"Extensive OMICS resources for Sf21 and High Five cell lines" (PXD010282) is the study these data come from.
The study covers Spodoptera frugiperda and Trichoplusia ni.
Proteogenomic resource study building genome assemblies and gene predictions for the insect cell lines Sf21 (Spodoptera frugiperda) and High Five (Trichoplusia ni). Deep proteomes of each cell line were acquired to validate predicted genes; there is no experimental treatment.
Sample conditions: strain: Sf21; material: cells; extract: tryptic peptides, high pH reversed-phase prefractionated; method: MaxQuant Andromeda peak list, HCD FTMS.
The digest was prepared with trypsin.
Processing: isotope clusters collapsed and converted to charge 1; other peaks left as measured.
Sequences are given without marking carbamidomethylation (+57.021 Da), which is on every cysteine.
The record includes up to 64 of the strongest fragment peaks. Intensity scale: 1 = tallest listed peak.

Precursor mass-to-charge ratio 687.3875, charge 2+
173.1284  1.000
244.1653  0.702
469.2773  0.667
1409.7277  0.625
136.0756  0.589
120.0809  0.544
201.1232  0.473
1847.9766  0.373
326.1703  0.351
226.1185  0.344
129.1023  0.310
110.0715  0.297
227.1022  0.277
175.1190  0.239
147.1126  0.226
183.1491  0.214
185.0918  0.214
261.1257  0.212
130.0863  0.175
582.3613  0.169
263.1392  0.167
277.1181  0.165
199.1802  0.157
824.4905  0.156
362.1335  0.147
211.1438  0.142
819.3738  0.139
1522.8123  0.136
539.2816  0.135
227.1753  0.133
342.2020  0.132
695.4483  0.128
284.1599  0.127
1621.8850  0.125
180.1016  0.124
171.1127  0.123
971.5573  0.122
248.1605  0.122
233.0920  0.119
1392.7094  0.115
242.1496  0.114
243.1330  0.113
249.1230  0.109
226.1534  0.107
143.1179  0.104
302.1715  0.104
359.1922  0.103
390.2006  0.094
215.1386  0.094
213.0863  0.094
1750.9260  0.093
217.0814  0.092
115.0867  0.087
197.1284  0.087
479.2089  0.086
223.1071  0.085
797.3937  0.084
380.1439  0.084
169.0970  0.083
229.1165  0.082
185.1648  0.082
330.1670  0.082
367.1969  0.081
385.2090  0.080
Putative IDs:
1) SITTFEILPQPK, probability 0.99
Mods: none | Molecular formula: C64H104N14O19 | Calculated monoisotopic mass: 1372.7602 Da | Precursor mass error: +0.2 ppm | Bond coverage: 9 of 11 | Observed mass: 1372.760 Da | Order taken from the database: S1-I2, P9-Q10
Fragment matches: {"173.1284": "a2", "244.1653": "y2", "469.2773": "y4", "120.0809": "Imm-F", "201.1232": "b2", "129.1023": "y1-H2O", "147.1126": "y1", "130.0863": "y1-NH3", "582.3613": "y5", "824.4905": "y7", "695.4483": "y6", "284.1599": "b3-H2O", "971.5573": "y8", "226.1534": "y2-H2O", "302.1715": "b3", "390.2006": "internal FEI", "385.2090": "b4-H2O"}